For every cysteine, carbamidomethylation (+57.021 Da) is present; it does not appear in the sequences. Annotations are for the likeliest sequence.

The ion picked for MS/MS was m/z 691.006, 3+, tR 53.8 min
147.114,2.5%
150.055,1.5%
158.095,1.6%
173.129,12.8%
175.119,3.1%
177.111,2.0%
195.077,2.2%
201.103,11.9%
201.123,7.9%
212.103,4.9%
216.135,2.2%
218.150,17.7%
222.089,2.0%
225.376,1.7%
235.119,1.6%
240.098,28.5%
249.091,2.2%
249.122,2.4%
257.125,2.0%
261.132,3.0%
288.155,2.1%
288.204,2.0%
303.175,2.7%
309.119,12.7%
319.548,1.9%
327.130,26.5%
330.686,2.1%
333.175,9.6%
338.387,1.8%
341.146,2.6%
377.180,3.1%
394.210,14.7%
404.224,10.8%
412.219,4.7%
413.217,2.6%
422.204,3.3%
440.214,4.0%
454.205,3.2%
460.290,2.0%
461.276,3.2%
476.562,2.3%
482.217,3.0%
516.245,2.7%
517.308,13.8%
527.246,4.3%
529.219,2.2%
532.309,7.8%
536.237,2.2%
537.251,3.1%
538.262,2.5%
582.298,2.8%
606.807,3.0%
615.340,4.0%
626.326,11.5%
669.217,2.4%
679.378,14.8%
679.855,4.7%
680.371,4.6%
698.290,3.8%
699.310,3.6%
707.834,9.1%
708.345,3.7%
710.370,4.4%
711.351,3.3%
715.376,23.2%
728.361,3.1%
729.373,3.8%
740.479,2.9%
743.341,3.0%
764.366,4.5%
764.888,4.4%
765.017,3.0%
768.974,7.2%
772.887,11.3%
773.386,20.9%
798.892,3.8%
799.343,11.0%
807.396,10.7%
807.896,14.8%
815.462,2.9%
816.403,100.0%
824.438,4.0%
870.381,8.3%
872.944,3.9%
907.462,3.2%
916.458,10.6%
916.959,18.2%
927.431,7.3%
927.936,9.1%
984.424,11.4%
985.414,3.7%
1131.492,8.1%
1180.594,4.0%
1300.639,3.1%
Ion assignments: y15++ = 816.40, b2+ = 240.10, b3+ = 327.13, y13++ = 715.38, y14++ isotope = 773.39, y17++ isotope = 916.96, y2+ = 218.15, y15-NH3++ = 807.90, b3-H2O+ = 309.12, y14++ = 772.89, y15-H2O++ = 807.40, y17++ = 916.46, y3+ = 333.18, b17++ isotope = 927.94, y2-NH3+ = 201.12, b17++ = 927.43, a2+ = 212.10, a4+ = 412.22, y12++ = 679.86, y14-NH3++ = 764.37, b5+ = 527.25, y11++ = 615.34, b4+ = 440.21, y16++ = 872.94, b4-H2O+ = 422.20, y4+ = 461.28, y17-H2O++ = 907.46, y16+++ = 582.30, y1+ = 147.11, SIS internal = 288.16, b2-H2O+ = 222.09
Assignment: (pyro)-QQSISDAEQRGENALKDAK
Estimated confidence: firm
Runners-up: -
Monoisotopic mass: 2069.9978 Da
Intensity explained: 57%
Bonds covered: 11 of 18
Protein: Keratin, type II cytoskeletal 1 (KRT1, P04264)
Residues the ladder does not order: Q1-Q2, Q9-L15

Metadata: The specimen is from Homo sapiens. These are HCD spectra.